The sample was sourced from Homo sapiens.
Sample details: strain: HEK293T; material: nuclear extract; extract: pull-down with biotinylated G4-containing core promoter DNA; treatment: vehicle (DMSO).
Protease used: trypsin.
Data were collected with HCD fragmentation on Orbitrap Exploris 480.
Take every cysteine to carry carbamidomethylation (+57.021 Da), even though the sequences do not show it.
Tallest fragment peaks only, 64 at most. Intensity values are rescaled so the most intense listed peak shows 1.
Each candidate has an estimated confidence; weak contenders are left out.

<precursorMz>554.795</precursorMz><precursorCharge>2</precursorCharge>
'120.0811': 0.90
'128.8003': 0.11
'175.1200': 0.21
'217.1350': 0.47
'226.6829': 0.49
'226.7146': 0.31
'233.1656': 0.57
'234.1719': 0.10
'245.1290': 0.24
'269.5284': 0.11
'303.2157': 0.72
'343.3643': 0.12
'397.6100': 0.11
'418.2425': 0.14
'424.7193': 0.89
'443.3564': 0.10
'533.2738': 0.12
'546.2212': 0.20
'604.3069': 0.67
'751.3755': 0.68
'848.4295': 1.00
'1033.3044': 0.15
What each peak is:
175.1200,y1
303.2157,y2
418.2425,y3
533.2738,y4
604.3069,y5
751.3755,y6
848.4295,y7
424.7193,y7 2+
233.1656,a2
217.1350,internal PF-CO
245.1290,internal PF
546.2212,internal PFADD
120.0811,imm. F
234.1719,a2 13C
Sequences that fit:
#1 FLPFADDKR, probability 99%
Modified residues: none; Elemental formula: C52H77N13O14; Calculated mass: 1107.5713 Da; Intensity explained: 82%; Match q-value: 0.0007; Species: Homo sapiens; Precursor neutral mass: 1107.575 Da; Specificity: one end was not made by the enzyme; Stretches of unproven order: F1-L2